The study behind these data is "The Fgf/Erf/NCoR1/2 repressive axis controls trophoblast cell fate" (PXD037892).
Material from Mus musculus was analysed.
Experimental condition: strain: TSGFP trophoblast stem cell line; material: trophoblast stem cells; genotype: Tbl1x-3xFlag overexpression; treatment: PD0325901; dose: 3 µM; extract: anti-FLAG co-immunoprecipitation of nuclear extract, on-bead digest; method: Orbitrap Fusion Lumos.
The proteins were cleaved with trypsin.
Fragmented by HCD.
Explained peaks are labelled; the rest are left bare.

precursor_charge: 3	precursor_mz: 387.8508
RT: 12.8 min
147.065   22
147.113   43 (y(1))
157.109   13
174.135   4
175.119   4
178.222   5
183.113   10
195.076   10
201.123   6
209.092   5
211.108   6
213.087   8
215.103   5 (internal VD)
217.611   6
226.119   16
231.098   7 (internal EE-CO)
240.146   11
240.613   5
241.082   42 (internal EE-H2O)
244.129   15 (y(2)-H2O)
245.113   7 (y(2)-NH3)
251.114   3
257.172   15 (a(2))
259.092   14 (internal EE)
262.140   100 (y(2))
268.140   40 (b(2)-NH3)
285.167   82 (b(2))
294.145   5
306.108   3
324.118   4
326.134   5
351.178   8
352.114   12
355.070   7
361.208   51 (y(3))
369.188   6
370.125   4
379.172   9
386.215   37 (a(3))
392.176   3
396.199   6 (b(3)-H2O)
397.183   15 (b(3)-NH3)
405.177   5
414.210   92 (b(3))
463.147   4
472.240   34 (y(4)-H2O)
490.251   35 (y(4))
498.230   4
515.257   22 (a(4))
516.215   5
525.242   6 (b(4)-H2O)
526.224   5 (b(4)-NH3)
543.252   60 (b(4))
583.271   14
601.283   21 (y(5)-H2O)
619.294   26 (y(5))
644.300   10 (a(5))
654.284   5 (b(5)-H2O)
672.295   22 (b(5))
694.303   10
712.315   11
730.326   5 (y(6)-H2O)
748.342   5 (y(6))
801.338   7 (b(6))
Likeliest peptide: RQEEEEVDK
Certainty: confident, 99%
Alternatives: -
Molecular formula: C46H76N14O21 | Monoisotopic mass: 1160.5309 Da | Backbone bonds with an ion: 7 of 8 | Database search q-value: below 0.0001 | Protein: G protein pathway suppressor 2 (Gps2, Q921N8) | Location: 30-38 | Order not fixed by the main ion series: R1-Q2